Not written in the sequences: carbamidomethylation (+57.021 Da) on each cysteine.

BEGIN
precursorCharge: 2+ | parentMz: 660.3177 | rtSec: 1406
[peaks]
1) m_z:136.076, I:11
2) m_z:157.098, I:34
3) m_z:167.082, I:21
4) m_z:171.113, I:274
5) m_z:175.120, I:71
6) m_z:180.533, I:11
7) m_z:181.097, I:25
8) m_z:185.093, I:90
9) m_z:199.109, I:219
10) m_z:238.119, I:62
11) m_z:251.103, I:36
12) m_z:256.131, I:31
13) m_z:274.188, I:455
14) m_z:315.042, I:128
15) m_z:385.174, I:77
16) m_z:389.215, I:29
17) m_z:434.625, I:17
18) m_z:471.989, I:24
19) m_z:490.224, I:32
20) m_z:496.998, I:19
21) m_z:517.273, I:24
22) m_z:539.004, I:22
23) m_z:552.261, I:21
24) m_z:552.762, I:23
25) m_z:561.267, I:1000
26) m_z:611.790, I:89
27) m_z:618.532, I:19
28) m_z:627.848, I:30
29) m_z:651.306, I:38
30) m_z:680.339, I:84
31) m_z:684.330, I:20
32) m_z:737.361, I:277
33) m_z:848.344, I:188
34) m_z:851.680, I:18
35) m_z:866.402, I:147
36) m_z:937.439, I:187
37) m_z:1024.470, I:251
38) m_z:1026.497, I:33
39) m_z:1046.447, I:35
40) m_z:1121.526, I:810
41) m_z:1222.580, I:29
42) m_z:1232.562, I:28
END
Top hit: PTPSAEGYQDVR
How sure: 0.99
PTMs: none | Molecular formula: C56H86N16O21 | Error: +4.2 ppm | Bond coverage: 11 of 11 | Measured neutral mass: 1318.621 Da | Residues whose order the peaks leave open: none
Identified fragments:
Y immonium: 136.076
internal-PS-CO: 157.098
internal-PS-H2O: 167.082
a2+: 171.113
y1+: 175.120
b2-H2O+: 181.097
internal-PS: 185.093
b2+: 199.109
internal-PSA-H2O: 238.119
internal-PSA: 256.131
y2+: 274.188
internal-PSAE: 385.174
y3+: 389.215
y4+: 517.273
y10-H2O++: 552.261
y10-H2O++ isotope: 552.762
y10++: 561.267
y11++: 611.790
prec-H2O++: 651.306
y5+: 680.339
y6+: 737.361
y7+: 866.402
y8+: 937.439
y9+: 1024.470
b10+: 1046.447
y10+: 1121.526
y11+: 1222.580

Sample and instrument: The biological source of the sample is Homo sapiens. Fragmentation mode: HCD.